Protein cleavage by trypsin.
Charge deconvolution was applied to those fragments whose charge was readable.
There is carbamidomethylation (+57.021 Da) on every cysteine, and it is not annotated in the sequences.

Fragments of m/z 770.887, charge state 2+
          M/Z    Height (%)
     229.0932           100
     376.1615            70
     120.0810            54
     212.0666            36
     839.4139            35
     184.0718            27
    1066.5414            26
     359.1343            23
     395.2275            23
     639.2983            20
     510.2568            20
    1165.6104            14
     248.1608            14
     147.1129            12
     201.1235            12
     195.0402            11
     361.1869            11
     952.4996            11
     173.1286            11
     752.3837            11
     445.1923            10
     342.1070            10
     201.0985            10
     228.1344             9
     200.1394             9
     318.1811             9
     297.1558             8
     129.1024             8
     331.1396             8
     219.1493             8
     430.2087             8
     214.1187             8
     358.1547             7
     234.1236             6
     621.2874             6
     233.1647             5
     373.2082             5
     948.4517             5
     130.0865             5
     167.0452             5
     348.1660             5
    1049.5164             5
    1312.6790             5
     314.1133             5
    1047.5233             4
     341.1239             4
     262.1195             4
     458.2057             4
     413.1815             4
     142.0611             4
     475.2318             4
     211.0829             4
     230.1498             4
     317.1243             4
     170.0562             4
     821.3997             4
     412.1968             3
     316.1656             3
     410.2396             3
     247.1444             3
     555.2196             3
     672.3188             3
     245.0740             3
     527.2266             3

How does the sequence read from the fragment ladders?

Since the precursor at m/z 770.887 has charge 2+, its neutral mass is 1539.759 Da.

y series (read from the C-terminus; start 19.018, water plus a proton):
y1 147.1129: +128.0951 = K
y2 248.1608: +101.0479 = T
y3 395.2275: +147.0667 = F
y4 510.2568: +115.0293 = D
y5 639.2983: +129.0415 = E
y6 752.3837: +113.0854 = L/I
y7 839.4139: +87.0302 = S
y8 952.4996: +113.0857 = L/I
y9 1066.5414: +114.0418 = N
y10 1165.6104: +99.0690 = V
y11 1312.6790: +147.0686 = F
What is left from the last y ion to MH+: 228.09 = possibly M + P, or N + N

Beginning at a proton (1.007), read the b ions from the N-terminus:
b2 229.0932: +228.0859 = possibly M + P, or N + N
b3 376.1615: +147.0683 = F
b4 475.2318: +99.0703 = V

These singly charged ions give only part of the sequence: <gap 228.0859>FVNLSLEDFTK. L stands for leucine or isoleucine, which have the same mass.

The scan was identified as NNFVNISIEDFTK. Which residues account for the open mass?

228.0859: NN, 228.086 by calculation
The peptide's calculated mass is 1539.757 Da.

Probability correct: 99%
Peak assignments: 120.0810 = imm F; 129.1024 = y1-H2O; 130.0865 = y1-NH3; 147.1129 = y1; 173.1286 = int(IS-CO); 200.1394 = int(NI-CO); 201.0985 = a2; 201.1235 = int(IS); 211.0829 = b2-H2O; 212.0666 = b2-NH3; 214.1187 = int(VN); 219.1493 = int(FV-CO); 228.1344 = int(NI); 229.0932 = b2; 230.1498 = y2-H2O; 234.1236 = int(NF-CO); 247.1444 = int(FV); 248.1608 = y2; 262.1195 = int(NF); 348.1660 = a3; 358.1547 = b3-H2O; 359.1343 = b3-NH3; 361.1869 = int(NFV); 376.1615 = b3; 395.2275 = y3; 445.1923 = int(SIED); 458.2057 = b4-NH3; 475.2318 = b4; 510.2568 = y4; 621.2874 = y5-H2O; 639.2983 = y5; 752.3837 = y6; 821.3997 = y7-H2O; 839.4139 = y7; 952.4996 = y8; 1049.5164 = y9-NH3; 1066.5414 = y9; 1165.6104 = y10; 1312.6790 = y11